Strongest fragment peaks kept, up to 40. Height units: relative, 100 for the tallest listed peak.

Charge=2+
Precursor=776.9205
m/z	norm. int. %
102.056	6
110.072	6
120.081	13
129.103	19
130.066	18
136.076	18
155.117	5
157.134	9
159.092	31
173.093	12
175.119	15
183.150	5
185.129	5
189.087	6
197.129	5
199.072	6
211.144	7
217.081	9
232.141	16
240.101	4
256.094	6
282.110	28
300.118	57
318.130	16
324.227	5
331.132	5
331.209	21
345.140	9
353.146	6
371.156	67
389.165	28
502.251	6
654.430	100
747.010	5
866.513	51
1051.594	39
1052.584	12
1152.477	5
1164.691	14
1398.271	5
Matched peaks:
y6: 654.430
b4-H2O: 371.156
b3-H2O: 300.118
y8: 866.513
y10: 1051.594
b4: 389.165
y3: 331.209
y2: 232.141
b3: 318.130
y1: 175.119
y11: 1164.691
int TA: 173.093
int AI-CO: 157.134
b2: 217.081
int PL: 211.144
a2: 189.087
b5: 502.251
b2-H2O: 199.072
int PLI: 324.227
int AI: 185.129
int PL-CO: 183.150
Peptide candidates:
  DTTAIGQPDPLIVGR	very strong, 99%
Chemical formula: C67H113N19O23
Matched intensity: 71%
Backbone bonds with an ion: 9 of 14
Protein: ADP/GDP-polyphosphate phosphotransferase (ppk2, Q0KCB8)
Taxon: Cupriavidus necator
Neutral mass: 1551.826 Da

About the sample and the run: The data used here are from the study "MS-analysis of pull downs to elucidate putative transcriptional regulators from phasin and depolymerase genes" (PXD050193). The sample under study is from Cupriavidus necator H16. Biotinylated promoter DNA on streptavidin magnetic beads pulled down proteins from French-press lysates. Eluates were separated by SDS-PAGE, then in-gel reduced, alkylated and trypsin-digested, and desalted on C18 StageTips. Analysis used a 50 cm C18 nanoLC column on a Q Exactive HF, DDA top10 HCD. Sample details: strain: Re2058/pCB113 (derived from H16); material: promoter pull-down eluate from crude protein extract; medium: mineral salts medium with canola oil and urea; treatment: promoter DNA pull-down. The digestion used trypsin. For these measurements the instrument was Q Exactive HF. The peak lists were processed by MaxQuant, which moves fragments of known charge to their 1+ m/z.